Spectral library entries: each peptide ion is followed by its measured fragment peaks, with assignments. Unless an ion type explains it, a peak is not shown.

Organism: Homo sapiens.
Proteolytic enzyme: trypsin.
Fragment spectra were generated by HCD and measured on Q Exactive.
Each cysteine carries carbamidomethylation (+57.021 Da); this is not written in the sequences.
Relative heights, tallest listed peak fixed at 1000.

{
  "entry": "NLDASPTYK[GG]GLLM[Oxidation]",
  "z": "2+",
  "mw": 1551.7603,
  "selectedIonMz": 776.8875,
  "peak_list": [[136.076, 187, "Imm-Y"], [143.118, 68, "internal GL-28"], [166.054, 593, "y1"], [171.113, 47, "internal GL"], [187.072, 74, "internal DA"], [200.140, 1000, "a2"], [201.124, 51, "internal LD-28"], [211.108, 142, "b2-17"], [215.139, 91, "y2-64"], [228.135, 728, "b2"], [229.119, 55, "internal LD"], [274.104, 71, "internal DAS"], [279.138, 361, "y2"], [325.151, 59, "b3-18"], [326.135, 74, "b3-17"], [343.162, 268, "b3"], [397.172, 55, "b4-17"], [413.252, 110, "internal K[GG]GL"], [414.200, 93, "b4"], [483.222, 42, "b5-18"], [501.232, 61, "b5"], [526.337, 141, "internal K[GG]GLL"], [576.316, 54, "internal YK[GG]GL"], [604.312, 150, "internal PTYK[GG]"], [661.331, 49, "internal PTYK[GG]G"], [774.415, 162, "internal PTYK[GG]GL"], [854.445, 39, "y6"], [988.545, 38, "y8-64"], [1052.548, 118, "y8"]]
}
Confidence: 99%

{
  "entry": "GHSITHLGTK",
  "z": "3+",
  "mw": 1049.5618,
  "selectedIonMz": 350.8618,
  "peak_list": [[110.072, 1000, "Imm-H"], [129.103, 899, "y1-18"], [130.087, 479, "y1-17"], [147.113, 594, "y1"], [167.093, 402, "a2"], [195.088, 546, "b2"], [201.124, 82, "y4-17^2+"], [230.150, 60, "y2-18"], [248.161, 66, "y2"], [264.109, 67, "b3-18"], [282.120, 60, "b3"], [305.183, 231, "y3"], [317.159, 64, "b6^2+"], [418.267, 178, "y4"], [478.242, 76, "b5-18"], [656.374, 133, "y6"]]
}
Confidence: 99%

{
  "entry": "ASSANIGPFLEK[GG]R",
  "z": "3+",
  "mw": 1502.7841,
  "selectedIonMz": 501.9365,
  "peak_list": [[102.056, 128, "Imm-E"], [120.081, 442, "Imm-F"], [127.087, 150, "internal GP-28"], [131.082, 784, "a2"], [141.066, 269, "b2-18"], [155.082, 212, "internal GP"], [159.077, 721, "b2"], [175.119, 350, "y1"], [186.088, 210, "internal AN"], [200.140, 260, "internal NI-28"], [217.134, 231, "internal PF-28"], [228.098, 208, "b3-18"], [228.135, 152, "internal NI"], [245.128, 144, "internal PF"], [255.109, 141, "internal SAN-18"], [273.120, 365, "internal SAN"], [299.136, 89, "b4-18"], [302.151, 100, "internal GPF"], [360.151, 105, "internal SSAN"], [400.232, 77, "y2-17"], [417.258, 513, "y2"], [431.190, 96, "b5"], [452.257, 461, "y6^2+"], [480.768, 107, "y7^2+"], [546.301, 706, "y3"], [659.385, 713, "y4"], [806.454, 363, "y5"], [903.508, 678, "y6"], [960.529, 1000, "y7"]]
}
Confidence: 99%

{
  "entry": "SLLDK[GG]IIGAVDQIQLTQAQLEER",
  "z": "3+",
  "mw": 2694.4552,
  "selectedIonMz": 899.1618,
  "peak_list": [[101.072, 278, "Imm-Q"], [143.118, 75, "internal IG-28"], [171.113, 102, "internal IG"], [173.129, 655, "a2"], [175.119, 418, "y1"], [187.145, 120, "internal LT-28"], [197.129, 148, "internal LT-18"], [201.124, 539, "b2"], [214.155, 161, "internal QI-28"], [215.103, 78, "internal VD"], [215.140, 106, "internal LT"], [228.135, 120, "internal GAV"], [230.114, 113, "internal TQ"], [242.150, 369, "internal QI"], [244.093, 385, "internal DQ"], [304.162, 462, "y2"], [314.208, 97, "b3"], [341.219, 91, "internal IGAV"], [343.162, 251, "internal VDQ"], [356.231, 72, "internal K[GG]I"], [357.177, 136, "internal DQI"], [358.174, 105, "internal DK[GG]"], [428.221, 100, "y7-18^2+"], [433.205, 337, "y3"], [456.248, 90, "internal VDQI"], [469.315, 97, "internal K[GG]II"], [471.258, 274, "internal LDK[GG]"], [485.237, 110, "internal DQIQ"], [546.290, 381, "y4"], [599.317, 186, "y10-18^2+"], [656.334, 68, "y5-18"], [671.375, 167, "b5"], [674.349, 389, "y5"], [745.386, 772, "y6"], [784.460, 270, "b6"], [856.420, 121, "y7-17"], [873.445, 446, "y7"], [897.544, 309, "b7"], [954.564, 71, "b8"], [974.494, 1000, "y8"], [1025.603, 110, "b9"], [1087.579, 503, "y9"], [1124.673, 98, "b10"], [1197.630, 74, "y10-18"], [1198.617, 147, "y10-17"], [1215.638, 434, "y10"], [1328.733, 72, "y11"], [1367.755, 69, "b12"]]
}
Confidence: 99%